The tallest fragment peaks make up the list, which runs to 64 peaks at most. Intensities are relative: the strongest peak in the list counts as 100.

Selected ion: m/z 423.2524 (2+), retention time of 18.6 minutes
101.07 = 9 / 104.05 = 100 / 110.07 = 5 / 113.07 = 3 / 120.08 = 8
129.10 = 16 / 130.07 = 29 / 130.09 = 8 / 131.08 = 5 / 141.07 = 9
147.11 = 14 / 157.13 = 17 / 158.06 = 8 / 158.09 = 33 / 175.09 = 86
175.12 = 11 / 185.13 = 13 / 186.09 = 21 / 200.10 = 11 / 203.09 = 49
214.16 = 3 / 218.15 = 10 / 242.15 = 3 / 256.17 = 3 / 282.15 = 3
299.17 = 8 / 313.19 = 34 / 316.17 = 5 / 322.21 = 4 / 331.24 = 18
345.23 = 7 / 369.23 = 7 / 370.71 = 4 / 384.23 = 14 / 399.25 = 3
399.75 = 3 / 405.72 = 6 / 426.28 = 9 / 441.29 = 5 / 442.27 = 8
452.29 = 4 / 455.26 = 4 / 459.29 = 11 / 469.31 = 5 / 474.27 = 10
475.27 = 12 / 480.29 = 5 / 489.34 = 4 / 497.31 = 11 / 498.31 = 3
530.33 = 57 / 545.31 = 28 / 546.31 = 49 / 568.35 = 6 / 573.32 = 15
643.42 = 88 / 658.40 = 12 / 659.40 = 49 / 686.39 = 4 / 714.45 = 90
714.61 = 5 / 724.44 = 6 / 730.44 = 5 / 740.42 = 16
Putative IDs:
1) MALAQLAK (prob. 99%)
Modified residues: none
Elemental formula: C37H68N10O10S
Protein: Phosphoprotein phosphatase (DEACI_0836, A0A8S0Y458)
Protein positions: 47-54
Protein's organism: Acididesulfobacillus acetoxydans
Order taken from the database: none
Fragment ions: 147.11 = y_1+, 218.15 = y_2+, 331.24 = y_3+, 459.29 = y_4+, 530.33 = y_5+, 643.42 = y_6+, 322.21 = y_6++, 714.45 = y_7+, 203.09 = b_2+, 316.17 = b_3+, 129.10 = y_1-H2O+, 130.09 = y_1-NH3+, 442.27 = y_4-NH3+, 175.09 = a_2+, 157.13 = int(AL-CO), 185.13 = int(AL), 200.10 = int(AQ), 214.16 = int(QL-CO), 242.15 = int(QL), 256.17 = int(ALA), 313.19 = int(LAQ), 384.23 = int(ALAQ), 426.28 = int(LAQL), 101.07 = immonium Q, 104.05 = immonium M

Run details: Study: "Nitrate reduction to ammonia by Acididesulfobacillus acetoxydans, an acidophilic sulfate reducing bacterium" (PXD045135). Organism(s): Acididesulfobacillus acetoxydans. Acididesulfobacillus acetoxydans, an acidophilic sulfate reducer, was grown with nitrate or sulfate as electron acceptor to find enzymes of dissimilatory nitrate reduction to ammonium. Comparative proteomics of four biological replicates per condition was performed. Recorded for this sample: strain: DSM 29876; material: cells; medium: anoxic basal medium with glycerol and yeast extract; time: mid-exponential phase; treatment: nitrate as electron acceptor (20 mM nitrate). Proteins were digested with trypsin. Spectra from Orbitrap Exploris 480, fragmentation method HCD.